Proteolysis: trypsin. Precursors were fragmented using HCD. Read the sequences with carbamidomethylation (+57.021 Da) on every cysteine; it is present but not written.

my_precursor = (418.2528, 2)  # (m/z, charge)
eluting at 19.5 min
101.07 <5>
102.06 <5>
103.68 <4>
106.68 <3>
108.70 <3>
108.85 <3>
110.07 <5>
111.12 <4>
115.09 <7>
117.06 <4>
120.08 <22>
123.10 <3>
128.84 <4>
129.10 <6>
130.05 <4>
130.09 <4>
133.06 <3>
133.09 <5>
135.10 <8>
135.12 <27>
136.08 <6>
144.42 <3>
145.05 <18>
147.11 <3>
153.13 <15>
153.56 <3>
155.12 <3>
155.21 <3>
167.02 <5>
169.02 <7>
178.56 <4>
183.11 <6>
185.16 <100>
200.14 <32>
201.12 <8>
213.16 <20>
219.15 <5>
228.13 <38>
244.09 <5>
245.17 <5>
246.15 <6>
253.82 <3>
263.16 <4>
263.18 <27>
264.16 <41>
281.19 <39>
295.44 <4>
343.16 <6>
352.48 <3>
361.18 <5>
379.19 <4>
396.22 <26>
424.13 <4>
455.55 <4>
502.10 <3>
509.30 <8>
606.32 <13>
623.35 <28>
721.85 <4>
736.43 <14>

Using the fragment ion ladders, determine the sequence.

For precursor m/z 418.2528 and charge 2+: neutral mass 834.491 Da.

y-ion series, C-terminus onward, starting at 19.018 (water plus a proton):
y1 153.13: +134.11 = K(+6.02)
y2 281.19: +128.06 = Q
y3 396.22: +115.03 = D
y4 509.30: +113.08 = L/I
y5 623.35: +114.05 = N
y6 736.43: +113.08 = L/I
Interval from the last y ion to the full peptide (MH+): 99.07 = V

Spectrum assigned to VLNIDQK(+6.02) (calc. 834.491 Da). Note that the steps do not separate L from I.

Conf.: 99%
Fragment ions:
m/z 185.16: a2
m/z 264.16: y2-NH3
m/z 281.19: y2
m/z 228.13: internal LN
m/z 200.14: internal LN-CO
m/z 623.35: y5
m/z 263.18: y2-H2O
m/z 135.12: y1-H2O
m/z 396.22: y3
m/z 213.16: b2
m/z 153.13: y1
m/z 736.43: y6
m/z 606.32: y5-NH3
m/z 509.30: y4
m/z 343.16: internal NID
m/z 101.07: imm. Q
m/z 244.09: internal DQ
m/z 379.19: y3-NH3